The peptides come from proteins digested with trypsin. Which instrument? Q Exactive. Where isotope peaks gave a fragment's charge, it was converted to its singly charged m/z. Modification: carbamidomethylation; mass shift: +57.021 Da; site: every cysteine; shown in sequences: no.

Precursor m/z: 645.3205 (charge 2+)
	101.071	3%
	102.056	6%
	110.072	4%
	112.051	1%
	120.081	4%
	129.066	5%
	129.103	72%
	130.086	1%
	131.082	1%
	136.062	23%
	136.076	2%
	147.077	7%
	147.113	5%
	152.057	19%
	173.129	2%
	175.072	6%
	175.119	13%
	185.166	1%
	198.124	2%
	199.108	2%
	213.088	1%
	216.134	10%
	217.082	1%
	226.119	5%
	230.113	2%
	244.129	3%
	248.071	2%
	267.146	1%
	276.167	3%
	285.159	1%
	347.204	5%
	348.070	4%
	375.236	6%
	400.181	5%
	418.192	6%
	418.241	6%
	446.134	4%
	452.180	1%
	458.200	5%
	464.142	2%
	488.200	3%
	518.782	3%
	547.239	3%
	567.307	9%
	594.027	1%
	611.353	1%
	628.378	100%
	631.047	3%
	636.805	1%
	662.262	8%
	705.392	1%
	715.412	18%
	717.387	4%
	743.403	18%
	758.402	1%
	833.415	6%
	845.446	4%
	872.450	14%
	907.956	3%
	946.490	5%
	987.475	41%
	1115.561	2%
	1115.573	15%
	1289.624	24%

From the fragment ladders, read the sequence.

Precursor m/z 645.3205, charge 2+, neutral mass 1288.626 Da.

y ladder from the C-terminus, baseline water + proton = 19.018:
y1 175.119: +156.101 = R
y2 276.167: +101.048 = T
y3 347.204: +71.037 = A
y4 418.241: +71.037 = A
y6 628.378: +210.137 = a mass that would fit L/I + P
y7 743.403: +115.025 = D
y8 872.450: +129.047 = E
y9 987.475: +115.025 = D
y10 1115.573: +128.098 = K
From: last y ion; to: whole peptide (MH+); difference: 174.06 = a mass that would fit S + S

From the N-terminus, the b series, with one proton (1.007) as its origin:
b2 175.072: +174.065 = a mass that would fit S + S
b4 418.192: +243.120 = a mass that would fit D + K, or G + W, or R + S
b5 547.239: +129.047 = E
b6 662.262: +115.023 = D

What the steps support is <gap 174.065>KDED<gap 210.137>AATR; they leave the rest open.

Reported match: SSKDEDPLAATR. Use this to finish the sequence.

- SS: calculated 174.064, observed 174.065
- PL: calculated 210.137, observed 210.137
Whole peptide: calculated 1288.626 Da, measured 1288.626.

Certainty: 0.99
Fragment annotation: y6 628.38; y9 987.48; y7 743.40; y10 1115.57; y8 872.45; y1 175.12; int. SK 216.13; b6 662.26; a2 147.08; Imm-E 102.06; b4 418.19; y4 418.24; b2 175.07; y3 347.20; b4-H2O 400.18; y2 276.17; int. KD 244.13; b5 547.24; int. KDED 488.20; int. SK-H2O 198.12; b3-H2O 285.16; precursor-NH3 2+ 636.81; y6-NH3 611.35; int. DP 213.09